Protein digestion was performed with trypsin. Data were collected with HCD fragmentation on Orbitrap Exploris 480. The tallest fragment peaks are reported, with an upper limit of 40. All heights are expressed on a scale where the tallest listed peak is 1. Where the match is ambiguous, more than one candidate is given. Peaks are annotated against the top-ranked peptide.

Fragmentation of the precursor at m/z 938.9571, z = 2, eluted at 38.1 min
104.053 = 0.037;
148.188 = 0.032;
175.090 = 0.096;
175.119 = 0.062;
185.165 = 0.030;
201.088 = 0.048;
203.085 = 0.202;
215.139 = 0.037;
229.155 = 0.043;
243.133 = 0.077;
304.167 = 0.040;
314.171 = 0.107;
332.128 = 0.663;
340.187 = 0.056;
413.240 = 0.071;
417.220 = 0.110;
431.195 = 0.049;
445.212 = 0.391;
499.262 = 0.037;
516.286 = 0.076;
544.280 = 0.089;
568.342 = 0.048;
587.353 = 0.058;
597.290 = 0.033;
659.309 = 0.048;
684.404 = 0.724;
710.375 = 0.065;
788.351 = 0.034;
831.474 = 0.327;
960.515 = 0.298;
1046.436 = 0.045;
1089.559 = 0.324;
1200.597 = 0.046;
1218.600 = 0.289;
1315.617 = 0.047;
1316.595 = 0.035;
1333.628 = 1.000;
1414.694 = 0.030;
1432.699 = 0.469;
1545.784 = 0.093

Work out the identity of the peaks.
y1 +R (175.119); y5 (587.353); y6 +P (684.404); y7 +F (831.474); y8 +E (960.515); y9 +E (1089.559); y10 +E (1218.600); y11 +D (1333.628); y12 +V (1432.699); y13 +L (1545.784); b2 +MA (203.085); b3 +E (332.128); b4 +L (445.212); b5 +V (544.280); b6 +D (659.309); b7 +E (788.351); b9 +EE (1046.436); y10-H2O (1200.597); y11-H2O (1315.617); y11-NH3 (1316.595); y12-H2O (1414.694); a2 (175.090); a4 (417.220); a5 (516.286); int. AE (201.088); int. EL-CO (215.139); int. EL (243.133); int. AEL (314.171); int. AELV (413.240); int. EFPG (431.195); imm M (104.053)

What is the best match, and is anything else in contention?
MAELVDEEEFPGLLER [99%]